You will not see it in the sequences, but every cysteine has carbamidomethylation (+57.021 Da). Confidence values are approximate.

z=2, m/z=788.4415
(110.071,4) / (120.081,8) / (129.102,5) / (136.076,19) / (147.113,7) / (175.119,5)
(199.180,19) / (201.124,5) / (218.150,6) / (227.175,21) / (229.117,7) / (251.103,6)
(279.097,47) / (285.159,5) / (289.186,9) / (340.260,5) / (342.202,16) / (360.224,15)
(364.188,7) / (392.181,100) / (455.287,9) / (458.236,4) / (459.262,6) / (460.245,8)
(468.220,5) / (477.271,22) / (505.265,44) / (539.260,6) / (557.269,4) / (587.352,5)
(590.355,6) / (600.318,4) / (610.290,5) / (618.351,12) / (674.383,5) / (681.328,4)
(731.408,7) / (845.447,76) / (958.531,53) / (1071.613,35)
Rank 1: YDLIIIGGGSGGLAAAK, probability 99%
Modified residues: none; Formula: C71H118N18O22; Calculated monoisotopic mass: 1574.8668 Da; Precursor mass error: +1.0 ppm; Matched intensity: 89%; Bond coverage: 12 of 16; Source protein: Thioredoxin reductase 1, cytoplasmic (TXNRD1, Q16881); Protein positions: 163-179; Organism: Homo sapiens; Precursor neutral mass: 1574.868 Da
Marked peaks: 129.102 [y1-H2O], 136.076 [Y immonium], 147.113 [y1], 199.180 [int(LI-CO)], 201.124 [y2-NH3], 218.150 [y2], 227.175 [int(LI)], 229.117 [int(DL)], 251.103 [a2], 279.097 [b2], 289.186 [y3], 340.260 [int(LII)], 342.202 [int(DLI)], 360.224 [y4], 364.188 [a3], 392.181 [b3], 455.287 [int(DLII)], 477.271 [a4], 505.265 [b4], 587.352 [y7], 590.355 [a5], 618.351 [b5], 674.383 [y8], 731.408 [y9], 845.447 [y11], 958.531 [y12], 1071.613 [y13]

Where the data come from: Organism of origin: Homo sapiens. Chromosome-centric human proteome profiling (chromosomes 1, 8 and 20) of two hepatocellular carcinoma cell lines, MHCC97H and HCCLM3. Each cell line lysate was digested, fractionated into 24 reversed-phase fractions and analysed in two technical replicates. The experiment used HCD for fragmentation.